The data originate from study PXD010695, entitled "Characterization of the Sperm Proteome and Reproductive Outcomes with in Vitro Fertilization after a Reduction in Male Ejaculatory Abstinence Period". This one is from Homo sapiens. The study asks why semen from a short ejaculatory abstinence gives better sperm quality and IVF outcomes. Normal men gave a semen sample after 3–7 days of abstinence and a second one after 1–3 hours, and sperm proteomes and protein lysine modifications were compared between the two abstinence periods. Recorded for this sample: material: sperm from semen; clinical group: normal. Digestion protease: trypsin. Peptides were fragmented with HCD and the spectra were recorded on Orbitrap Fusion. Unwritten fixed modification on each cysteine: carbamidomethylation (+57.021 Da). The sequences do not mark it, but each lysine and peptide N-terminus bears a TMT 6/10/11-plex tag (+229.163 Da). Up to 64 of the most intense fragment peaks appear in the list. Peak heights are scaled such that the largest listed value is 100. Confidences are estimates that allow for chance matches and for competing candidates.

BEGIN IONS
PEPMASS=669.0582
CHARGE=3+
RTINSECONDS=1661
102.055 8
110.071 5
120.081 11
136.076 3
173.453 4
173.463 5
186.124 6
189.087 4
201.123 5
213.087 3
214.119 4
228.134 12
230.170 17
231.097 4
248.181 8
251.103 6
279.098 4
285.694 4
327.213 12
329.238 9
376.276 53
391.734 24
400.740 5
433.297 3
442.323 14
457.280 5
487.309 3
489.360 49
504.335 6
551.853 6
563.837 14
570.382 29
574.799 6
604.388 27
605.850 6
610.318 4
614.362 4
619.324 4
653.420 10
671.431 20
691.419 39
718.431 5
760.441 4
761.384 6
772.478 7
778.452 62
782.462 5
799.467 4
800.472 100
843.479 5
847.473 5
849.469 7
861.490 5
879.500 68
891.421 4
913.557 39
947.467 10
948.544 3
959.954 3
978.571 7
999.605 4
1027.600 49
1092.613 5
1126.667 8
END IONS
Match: VIQTELNVTSSDLK [99%]
PTMs: only the fixed ones
Elemental formula: C82[13C]8H155N19[15N]2O29
Theoretical neutral mass: 2004.1509 Da
Explained intensity: 77%
Bonds covered: 13 of 13
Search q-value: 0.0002
Source protein: Fibrous sheath-interacting protein 2 (FSIP2, Q5CZC0)
Protein positions: 1653-1666
Labelled peaks:
  102.06 immonium E
  186.12 internal NV-CO
  189.09 internal TS
  201.12 internal VT
  213.09 internal TE-H2O
  214.12 internal NV
  228.13 internal LN
  230.17 intact tag
  231.10 internal TE
  329.24 b(1)
  376.28 y(1)
  442.32 b(2)
  489.36 y(2)
  570.38 b(3)
  604.39 y(3)
  653.42 b(4)-H2O
  671.43 b(4)
  691.42 y(4)
  760.44 y(5)-H2O
  772.48 a(5)
  778.45 y(5)
  782.46 b(5)-H2O
  800.47 b(5)
  861.49 y(6)-H2O
  879.50 y(6)
  913.56 b(6)
  978.57 y(7)
  999.61 a(7)
  1027.60 b(7)
  1092.61 y(8)
  1126.67 b(8)